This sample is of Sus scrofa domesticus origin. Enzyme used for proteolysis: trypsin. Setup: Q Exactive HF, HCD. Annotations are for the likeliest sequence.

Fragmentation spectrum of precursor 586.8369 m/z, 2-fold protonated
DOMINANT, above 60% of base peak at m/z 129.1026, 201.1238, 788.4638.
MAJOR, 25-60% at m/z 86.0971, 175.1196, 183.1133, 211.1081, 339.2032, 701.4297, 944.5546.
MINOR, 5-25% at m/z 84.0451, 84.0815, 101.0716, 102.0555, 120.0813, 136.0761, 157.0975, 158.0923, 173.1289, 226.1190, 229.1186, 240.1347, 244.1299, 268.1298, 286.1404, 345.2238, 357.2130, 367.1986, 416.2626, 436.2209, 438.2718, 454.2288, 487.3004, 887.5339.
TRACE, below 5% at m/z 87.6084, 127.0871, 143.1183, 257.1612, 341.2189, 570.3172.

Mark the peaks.
Imm-E-H2O = 84.0451, Imm-L/I = 86.0971, a1 = 102.0555, internal VG-CO = 129.1026, internal VG = 157.0975, y1-NH3 = 158.0923, y1 = 175.1196, a2 = 201.1238, b2-H2O = 211.1081, internal GVS-H2O = 226.1190, b2 = 229.1186, internal GVS = 244.1299, y2-NH3 = 257.1612, b3-H2O = 268.1298, b3 = 286.1404, y3 = 345.2238, internal GVSI = 357.2130, b4-H2O = 367.1986, y4 = 416.2626, b5-H2O = 454.2288, y5 = 487.3004, y7 = 701.4297, y8 = 788.4638, y9 = 887.5339, y10 = 944.5546

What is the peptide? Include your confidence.
1) EVGVSITAAAVR [0.99]

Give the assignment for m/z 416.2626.
That's y4 at m/z 416.2626, in other words the last 4 residues (AAVR), charge 1+.